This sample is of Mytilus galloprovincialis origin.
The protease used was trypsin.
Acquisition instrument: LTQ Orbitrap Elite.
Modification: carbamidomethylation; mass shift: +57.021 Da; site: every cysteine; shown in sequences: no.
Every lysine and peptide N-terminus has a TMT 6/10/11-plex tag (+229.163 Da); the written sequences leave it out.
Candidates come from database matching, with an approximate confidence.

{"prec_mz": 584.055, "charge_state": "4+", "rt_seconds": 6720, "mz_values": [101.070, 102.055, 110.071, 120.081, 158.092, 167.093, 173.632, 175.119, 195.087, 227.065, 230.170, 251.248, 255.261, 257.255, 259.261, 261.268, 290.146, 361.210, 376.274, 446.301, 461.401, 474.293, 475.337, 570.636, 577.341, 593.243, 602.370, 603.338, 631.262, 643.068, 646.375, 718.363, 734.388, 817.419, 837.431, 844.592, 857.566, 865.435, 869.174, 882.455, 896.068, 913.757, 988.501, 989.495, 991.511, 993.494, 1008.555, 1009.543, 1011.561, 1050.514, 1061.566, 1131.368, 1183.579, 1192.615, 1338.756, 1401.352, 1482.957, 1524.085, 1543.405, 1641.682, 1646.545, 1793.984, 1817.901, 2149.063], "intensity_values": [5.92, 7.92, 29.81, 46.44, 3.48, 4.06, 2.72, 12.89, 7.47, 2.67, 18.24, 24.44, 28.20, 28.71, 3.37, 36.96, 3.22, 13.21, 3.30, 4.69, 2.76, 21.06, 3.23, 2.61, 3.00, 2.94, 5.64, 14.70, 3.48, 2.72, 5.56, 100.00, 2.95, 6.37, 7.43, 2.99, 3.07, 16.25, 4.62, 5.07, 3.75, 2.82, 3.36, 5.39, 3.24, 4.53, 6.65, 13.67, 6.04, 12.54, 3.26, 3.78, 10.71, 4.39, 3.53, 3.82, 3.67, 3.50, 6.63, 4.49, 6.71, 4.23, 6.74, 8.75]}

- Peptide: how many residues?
  15 residues.

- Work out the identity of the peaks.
  immonium Q 101.070, immonium E 102.055, immonium H 110.071, immonium F 120.081, y1-NH3+ 158.092, int(GH-CO) 167.093, y1+ 175.119, int(GH) 195.087, cleaved tag 230.170, y2+ 290.146, b1+ 361.210, a2+ 446.301, b2+ 474.293, b3+ 603.338, b4+ 718.363, b5+ 865.435, b6+ 993.494, b7+ 1050.514

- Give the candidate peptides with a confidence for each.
  MLEDFQGHLQKEEDR
Match probability: 99%

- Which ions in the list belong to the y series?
  y1 and y2.